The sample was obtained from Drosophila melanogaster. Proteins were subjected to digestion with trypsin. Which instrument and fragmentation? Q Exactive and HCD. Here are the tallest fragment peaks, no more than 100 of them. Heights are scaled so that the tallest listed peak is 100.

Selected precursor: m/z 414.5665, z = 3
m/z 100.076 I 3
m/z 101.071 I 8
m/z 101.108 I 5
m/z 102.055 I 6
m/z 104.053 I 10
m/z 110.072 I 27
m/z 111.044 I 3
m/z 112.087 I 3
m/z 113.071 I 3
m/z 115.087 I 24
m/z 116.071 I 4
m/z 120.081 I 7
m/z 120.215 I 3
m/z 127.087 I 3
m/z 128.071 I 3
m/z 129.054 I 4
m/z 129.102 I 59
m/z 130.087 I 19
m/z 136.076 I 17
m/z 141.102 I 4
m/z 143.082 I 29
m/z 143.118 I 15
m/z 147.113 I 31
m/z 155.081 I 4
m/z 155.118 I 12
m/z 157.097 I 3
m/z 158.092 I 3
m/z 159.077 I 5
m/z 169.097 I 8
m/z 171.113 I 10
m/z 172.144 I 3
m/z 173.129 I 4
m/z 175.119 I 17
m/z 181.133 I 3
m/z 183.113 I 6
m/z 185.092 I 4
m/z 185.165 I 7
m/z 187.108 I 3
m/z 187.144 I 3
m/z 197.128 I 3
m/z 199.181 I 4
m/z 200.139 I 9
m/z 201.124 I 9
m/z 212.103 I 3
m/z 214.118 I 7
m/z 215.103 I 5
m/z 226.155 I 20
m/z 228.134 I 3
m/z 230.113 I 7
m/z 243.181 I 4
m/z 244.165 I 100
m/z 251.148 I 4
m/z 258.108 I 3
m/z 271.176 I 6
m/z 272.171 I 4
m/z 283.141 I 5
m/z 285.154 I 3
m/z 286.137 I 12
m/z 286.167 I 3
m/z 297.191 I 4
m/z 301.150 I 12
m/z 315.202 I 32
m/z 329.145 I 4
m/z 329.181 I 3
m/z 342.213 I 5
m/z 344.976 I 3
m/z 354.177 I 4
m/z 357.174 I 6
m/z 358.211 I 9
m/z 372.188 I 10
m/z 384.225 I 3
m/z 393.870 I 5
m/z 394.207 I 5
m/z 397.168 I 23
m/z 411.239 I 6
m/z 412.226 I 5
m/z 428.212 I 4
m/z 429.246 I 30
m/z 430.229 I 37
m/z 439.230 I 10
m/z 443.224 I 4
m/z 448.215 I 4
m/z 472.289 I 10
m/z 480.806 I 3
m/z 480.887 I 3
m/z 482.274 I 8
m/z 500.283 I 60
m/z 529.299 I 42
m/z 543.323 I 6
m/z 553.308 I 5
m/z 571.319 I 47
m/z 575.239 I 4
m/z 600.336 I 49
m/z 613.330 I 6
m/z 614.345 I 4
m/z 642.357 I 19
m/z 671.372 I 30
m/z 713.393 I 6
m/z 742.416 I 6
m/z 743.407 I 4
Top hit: KASAAAAAAVDAPK
Posterior probability: 99%
Mods: none; Elemental formula: C53H92N16O18; Precursor mass error: +0.1 ppm; Share of listed intensity explained: 70%; Backbone bonds with an ion: 11 of 13; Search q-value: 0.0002; Protein: Eukaryotic translation initiation factor 3 subunit G-1 (eIF3g1, Q9W4X7); Location: 149-162; Observed mass: 1240.678 Da
Fragment matches: a(1) 101.108, int(AA-28) 115.087, y(1)-18 129.102, y(1)-17 130.087, int(AP-28) 141.102, int(AA) 143.082, int(AV-28) 143.118, y(1) 147.113, int(AS) 159.077, int(AP) 169.097, int(AV) 171.113, a(2) 172.144, b(2)-17 183.113, int(VD-28) 187.108, b(2) 200.139, int(ASA-18) 212.103, int(AAA) 214.118, int(VD) 215.103, y(2)-18 226.155, int(ASA) 230.113, y(2) 244.165, int(AAAA) 285.154, b(7)^2+ 286.167, y(3)-18 297.191, int(ASAA) 301.150, y(3) 315.202, int(AAVD) 357.174, b(4) 358.211, b(5)-18 411.239, b(5) 429.246, y(4) 430.229, a(6) 472.289, b(6)-18 482.274, b(6) 500.283, y(5) 529.299, a(7) 543.323, b(7)-18 553.308, b(7) 571.319, y(6) 600.336, b(8) 642.357, y(7) 671.372, b(9) 713.393, y(8) 742.416